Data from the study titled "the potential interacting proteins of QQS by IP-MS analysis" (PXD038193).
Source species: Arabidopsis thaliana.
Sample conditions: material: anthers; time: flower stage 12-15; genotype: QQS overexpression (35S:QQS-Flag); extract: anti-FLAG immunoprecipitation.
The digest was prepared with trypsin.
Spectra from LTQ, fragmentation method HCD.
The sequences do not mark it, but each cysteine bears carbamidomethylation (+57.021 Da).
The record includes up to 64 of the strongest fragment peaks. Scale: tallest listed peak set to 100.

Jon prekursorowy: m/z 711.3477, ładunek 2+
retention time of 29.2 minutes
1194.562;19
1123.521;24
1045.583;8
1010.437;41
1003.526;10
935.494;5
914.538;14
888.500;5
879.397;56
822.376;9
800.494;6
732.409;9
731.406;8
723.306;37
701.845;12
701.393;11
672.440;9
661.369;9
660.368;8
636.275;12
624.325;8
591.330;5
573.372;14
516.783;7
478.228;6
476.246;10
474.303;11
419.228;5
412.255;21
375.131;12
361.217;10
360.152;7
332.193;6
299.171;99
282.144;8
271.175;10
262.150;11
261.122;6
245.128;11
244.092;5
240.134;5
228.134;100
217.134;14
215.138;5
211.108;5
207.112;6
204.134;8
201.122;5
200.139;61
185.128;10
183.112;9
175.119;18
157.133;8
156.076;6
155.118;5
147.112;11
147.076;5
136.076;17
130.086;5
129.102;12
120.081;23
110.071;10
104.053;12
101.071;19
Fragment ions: {"imm(Q)": 101.071, "imm(M)": 104.053, "y1-H2O": 129.102, "y1-NH3": 130.086, "y1": 147.112, "internal LA-CO": 157.133, "internal LA": 185.128, "a2": 200.139, "y2": 204.134, "b2-NH3": 211.108, "b2": 228.134, "a3": 271.175, "b3-NH3": 282.144, "b3": 299.171, "y3": 332.193, "b4": 412.255, "y4": 419.228, "y5": 476.246, "y6": 636.275, "y7": 723.306, "y8": 822.376, "y9": 879.397, "y10": 1010.437, "y11": 1123.521, "y12": 1194.562}
First choice: NLALMGVSCGSQGK
How sure: 0.99
Modified residues: only the fixed ones
Molecular formula: C57H100N18O20S2
Precursor mass error: +0.4 ppm
Bond coverage: 12 of 13
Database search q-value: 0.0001
Observed mass: 1420.681 Da
Order not fixed by the main ion series: N1-L2